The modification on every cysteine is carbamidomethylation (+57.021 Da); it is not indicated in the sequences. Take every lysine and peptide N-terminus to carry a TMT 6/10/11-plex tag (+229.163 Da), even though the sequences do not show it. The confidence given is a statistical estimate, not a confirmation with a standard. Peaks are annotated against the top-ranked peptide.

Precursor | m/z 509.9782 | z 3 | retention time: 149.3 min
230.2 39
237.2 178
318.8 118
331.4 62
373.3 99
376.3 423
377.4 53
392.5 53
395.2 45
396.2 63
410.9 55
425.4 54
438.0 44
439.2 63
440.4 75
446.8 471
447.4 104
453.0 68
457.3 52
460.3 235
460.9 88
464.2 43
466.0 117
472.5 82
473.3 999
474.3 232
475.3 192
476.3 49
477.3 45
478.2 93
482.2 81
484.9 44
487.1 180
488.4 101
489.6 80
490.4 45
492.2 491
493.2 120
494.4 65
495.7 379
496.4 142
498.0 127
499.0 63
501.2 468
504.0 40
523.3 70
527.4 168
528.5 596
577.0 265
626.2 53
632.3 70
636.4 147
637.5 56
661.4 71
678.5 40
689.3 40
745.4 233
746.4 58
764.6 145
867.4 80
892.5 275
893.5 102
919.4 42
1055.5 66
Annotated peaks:
- y2, 473.3
- b7^2, 528.5
- b6^2, 446.8
- y1, 376.3
- b6, 892.5
- b8^2, 577.0
- b5, 745.4
- y2 M+1, 474.3
- y2^2, 237.2
- y3, 636.4
- y3^2, 318.8
- b6 M+1, 893.5
- b5^2, 373.3
- b4, 632.3
- b7, 1055.5
- b1, 331.4
- b5 M+1, 746.4
- y3 M+1, 637.5
- y1 M+1, 377.4
- y4^2, 392.5
Proposed sequence: TTTVIFYPK (99%)
Modified residues: only the fixed ones
Formula: C68[13C]8H120N12[15N]2O18
Calculated monoisotopic mass: 1526.9114 Da
Bonds covered: 6 of 8
Taxon: Mus musculus
Neutral mass: 1526.913 Da
Residues whose order the peaks leave open: T2-V4

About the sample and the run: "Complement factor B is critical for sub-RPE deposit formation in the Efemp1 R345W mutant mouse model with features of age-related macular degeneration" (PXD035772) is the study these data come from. Material from Mus musculus was analysed. Proteins were digested with trypsin. These are CID spectra acquired on Orbitrap Fusion Lumos. Low-resolution MS/MS; allow 0.5 m/z on fragment masses.